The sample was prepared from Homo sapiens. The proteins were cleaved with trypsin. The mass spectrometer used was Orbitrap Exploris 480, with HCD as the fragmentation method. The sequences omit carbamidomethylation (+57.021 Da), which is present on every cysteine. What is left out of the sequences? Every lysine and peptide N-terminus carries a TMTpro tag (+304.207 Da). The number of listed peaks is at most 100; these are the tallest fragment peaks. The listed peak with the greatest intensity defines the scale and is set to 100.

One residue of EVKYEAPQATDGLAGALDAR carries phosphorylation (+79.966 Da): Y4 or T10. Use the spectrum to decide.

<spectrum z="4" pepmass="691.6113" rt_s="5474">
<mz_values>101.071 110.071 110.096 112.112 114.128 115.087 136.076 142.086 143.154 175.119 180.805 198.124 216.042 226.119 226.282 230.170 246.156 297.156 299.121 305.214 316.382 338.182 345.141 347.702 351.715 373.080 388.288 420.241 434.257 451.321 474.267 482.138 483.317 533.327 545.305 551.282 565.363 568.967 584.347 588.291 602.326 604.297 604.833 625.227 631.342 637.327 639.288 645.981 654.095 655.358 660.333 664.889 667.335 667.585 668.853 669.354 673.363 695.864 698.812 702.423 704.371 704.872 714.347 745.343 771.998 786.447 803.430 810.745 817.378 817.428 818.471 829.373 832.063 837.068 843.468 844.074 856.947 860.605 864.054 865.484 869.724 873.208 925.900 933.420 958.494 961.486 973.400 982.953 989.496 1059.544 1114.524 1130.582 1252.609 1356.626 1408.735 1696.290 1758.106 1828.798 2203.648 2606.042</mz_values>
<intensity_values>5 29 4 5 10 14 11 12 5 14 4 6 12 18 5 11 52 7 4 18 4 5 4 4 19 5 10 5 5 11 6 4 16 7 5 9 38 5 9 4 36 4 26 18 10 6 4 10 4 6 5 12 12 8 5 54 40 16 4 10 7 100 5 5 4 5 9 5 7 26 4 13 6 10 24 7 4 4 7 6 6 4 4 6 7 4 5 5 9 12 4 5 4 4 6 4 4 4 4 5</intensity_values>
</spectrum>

EVKY(+79.97)EAPQATDGLAGALDAR, modified at Y4. Looking at b4^2 at 604.833, b8^2 at 817.428 and y11 at 1059.544, the match is with Y4, not with T10.

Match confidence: almost certain, 99%
Labelled peaks: 175.12 (y1); 246.16 (y2); 474.27 (y4); 545.31 (y5); 602.33 (y6); 673.36 (y7); 786.45 (y8); 843.47 (y9); 958.49 (y10); 1059.54 (y11); 1130.58 (y12); 434.26 (b1); 533.33 (b2); 483.32 (b3^2); 604.83 (b4^2); 669.35 (b5^2); 1408.74 (b6); 704.87 (b6^2); 817.43 (b8^2); 989.50 (b12^2); 655.36 (y7-18); 695.86 (b6-18^2); 198.12 (int(PQ-28)); 226.12 (int(PQ)); 297.16 (int(APQ)); 345.14 (int(ATDG)); 373.08 (int(Y(+79.97)E)); 101.07 (Imm-Q); 136.08 (Imm-Y); 216.04 (Imm-Y(ph)); 305.21 (whole tag)